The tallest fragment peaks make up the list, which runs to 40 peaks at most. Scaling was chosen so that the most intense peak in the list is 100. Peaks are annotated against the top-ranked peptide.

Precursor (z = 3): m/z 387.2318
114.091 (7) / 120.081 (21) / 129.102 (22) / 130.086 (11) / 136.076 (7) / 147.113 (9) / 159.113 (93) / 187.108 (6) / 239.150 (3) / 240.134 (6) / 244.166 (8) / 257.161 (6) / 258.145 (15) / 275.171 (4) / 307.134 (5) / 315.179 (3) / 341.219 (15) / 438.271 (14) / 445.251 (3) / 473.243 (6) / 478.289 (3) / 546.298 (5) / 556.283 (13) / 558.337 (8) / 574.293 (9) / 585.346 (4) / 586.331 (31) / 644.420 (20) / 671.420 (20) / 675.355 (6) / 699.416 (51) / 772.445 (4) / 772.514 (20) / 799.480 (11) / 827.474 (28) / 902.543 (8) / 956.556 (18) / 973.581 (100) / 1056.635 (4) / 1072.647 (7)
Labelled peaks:
  147.11 y1
  275.17 y2
  244.17 y4^2
  902.54 y8
  973.58 y9
  1072.65 y10
  187.11 b2
  258.15 b3
  129.10 y1-18
  130.09 y1-17
  257.16 y2-18
  956.56 y9-17
  478.29 y9-18^2
  240.13 b3-18
  159.11 a2
  315.18 int ASR
  341.22 int VLQ
Ranking:
1. SVASRATVLQK (near certain, 99%)
Modified residues: none | Theoretical neutral mass: 1158.6721 Da | Precursor error: +1.3 ppm | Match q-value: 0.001 | Source protein: Dolichyl-diphosphooligosaccharide--protein glycosyltransferase subunit 2 (RPN2, P04844) | Protein positions: 312-322 | Species: Homo sapiens | Order not fixed by the main ion series: S4-T7, V8-L9

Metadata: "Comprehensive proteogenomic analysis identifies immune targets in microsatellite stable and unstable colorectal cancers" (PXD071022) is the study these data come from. The biological source of the sample is Homo sapiens. Experimental condition: material: primary tumor tissue (colon); clinical group: colorectal adenocarcinoma; extract: HLA class I peptides (W6/32 immunoprecipitation). Data were acquired on peptides that had not been treated with a protease. Mass spectrometer used: Orbitrap Ascend.